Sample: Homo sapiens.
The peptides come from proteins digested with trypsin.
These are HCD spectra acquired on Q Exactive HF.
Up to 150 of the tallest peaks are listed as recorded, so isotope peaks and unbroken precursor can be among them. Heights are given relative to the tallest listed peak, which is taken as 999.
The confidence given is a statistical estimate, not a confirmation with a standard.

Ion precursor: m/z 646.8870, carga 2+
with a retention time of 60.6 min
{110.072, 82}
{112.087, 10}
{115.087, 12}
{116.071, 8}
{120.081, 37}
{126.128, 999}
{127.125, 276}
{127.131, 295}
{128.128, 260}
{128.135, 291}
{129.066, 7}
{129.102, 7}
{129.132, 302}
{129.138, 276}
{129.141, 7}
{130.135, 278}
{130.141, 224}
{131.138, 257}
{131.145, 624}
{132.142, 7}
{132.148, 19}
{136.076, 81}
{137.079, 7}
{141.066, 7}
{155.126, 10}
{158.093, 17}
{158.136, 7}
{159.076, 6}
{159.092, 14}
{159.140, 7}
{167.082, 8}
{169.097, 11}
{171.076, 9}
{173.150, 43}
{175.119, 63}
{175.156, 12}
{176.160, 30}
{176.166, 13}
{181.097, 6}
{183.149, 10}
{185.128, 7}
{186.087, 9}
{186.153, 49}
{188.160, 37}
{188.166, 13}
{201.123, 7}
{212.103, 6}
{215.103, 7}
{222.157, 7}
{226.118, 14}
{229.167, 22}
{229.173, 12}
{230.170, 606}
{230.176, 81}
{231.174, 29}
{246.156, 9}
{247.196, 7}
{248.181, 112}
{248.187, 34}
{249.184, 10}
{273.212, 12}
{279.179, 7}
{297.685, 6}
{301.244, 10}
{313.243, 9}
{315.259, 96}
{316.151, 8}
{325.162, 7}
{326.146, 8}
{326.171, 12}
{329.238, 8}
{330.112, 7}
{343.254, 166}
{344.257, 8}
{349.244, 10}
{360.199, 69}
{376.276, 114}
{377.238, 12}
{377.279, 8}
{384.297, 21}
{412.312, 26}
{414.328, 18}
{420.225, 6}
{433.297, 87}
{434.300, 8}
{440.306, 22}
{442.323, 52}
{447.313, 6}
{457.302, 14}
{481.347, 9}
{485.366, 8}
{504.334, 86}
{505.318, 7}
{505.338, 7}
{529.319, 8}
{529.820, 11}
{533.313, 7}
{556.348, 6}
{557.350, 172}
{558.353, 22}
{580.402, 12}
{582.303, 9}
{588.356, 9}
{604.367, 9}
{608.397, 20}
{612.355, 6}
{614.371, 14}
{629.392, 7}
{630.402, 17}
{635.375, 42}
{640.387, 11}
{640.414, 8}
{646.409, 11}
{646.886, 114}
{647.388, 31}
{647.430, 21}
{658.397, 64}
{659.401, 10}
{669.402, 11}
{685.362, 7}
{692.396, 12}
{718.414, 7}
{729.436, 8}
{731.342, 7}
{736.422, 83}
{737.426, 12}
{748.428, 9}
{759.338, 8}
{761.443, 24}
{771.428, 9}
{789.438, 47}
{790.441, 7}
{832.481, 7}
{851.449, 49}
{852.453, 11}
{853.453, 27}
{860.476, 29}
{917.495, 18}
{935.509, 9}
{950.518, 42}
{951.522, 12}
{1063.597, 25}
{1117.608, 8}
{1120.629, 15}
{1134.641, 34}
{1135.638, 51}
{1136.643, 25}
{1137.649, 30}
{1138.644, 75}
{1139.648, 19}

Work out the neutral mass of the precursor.
(m/z − 1.00728) × 2 = 1291.759 Da.

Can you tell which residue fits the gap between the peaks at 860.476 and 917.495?
They sit 57.019 apart, and that matches glycine (G) (residue mass 57.021).

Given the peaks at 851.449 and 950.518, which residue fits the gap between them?
The distance between the peaks is 99.069, which fits the residue mass of valine (V), 99.068.

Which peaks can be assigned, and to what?
376.276 y1 | 433.297 y2 | 504.334 y3 | 635.375 y4 | 736.422 y5 | 851.449 y6 | 950.518 y7 | 343.254 b1 | 442.323 b2 | 557.350 b3 | 658.397 b4 | 789.438 b5 | 860.476 b6 | 917.495 b7 | 718.414 y5-H2O | 360.199 y5-NH3(2+) | 640.387 b4-H2O | 771.428 b5-H2O | 315.259 a1 | 414.328 a2 | 630.402 a4 | 761.443 a5 | 832.481 a6 | 646.886 precursor(2+) | 316.151 internal VDT | 230.170 whole tag | 126.128 tag reporter | 127.125 tag reporter | 127.131 tag reporter | 128.128 tag reporter | 128.135 tag reporter | 129.132 tag reporter | 129.138 tag reporter | 129.141 tag reporter | 130.135 tag reporter | 130.141 tag reporter | 131.138 tag reporter | 131.145 tag reporter | 132.142 tag reporter iso1 | 132.148 tag reporter iso1 | 231.174 whole tag iso1 | 344.257 b1 iso1 | 377.279 y1 iso1 | 434.300 y2 iso1 | 505.338 y3 iso1 | 558.353 b3 iso1 | 647.388 precursor(2+) iso1 | 659.401 b4 iso1 | 737.426 y5 iso1 | 790.441 b5 iso1 | 852.453 y6 iso1 | 951.522 y7 iso1

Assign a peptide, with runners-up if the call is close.
(+229.16)-LVDTMAGK(+229.16)
Probability correct: 99%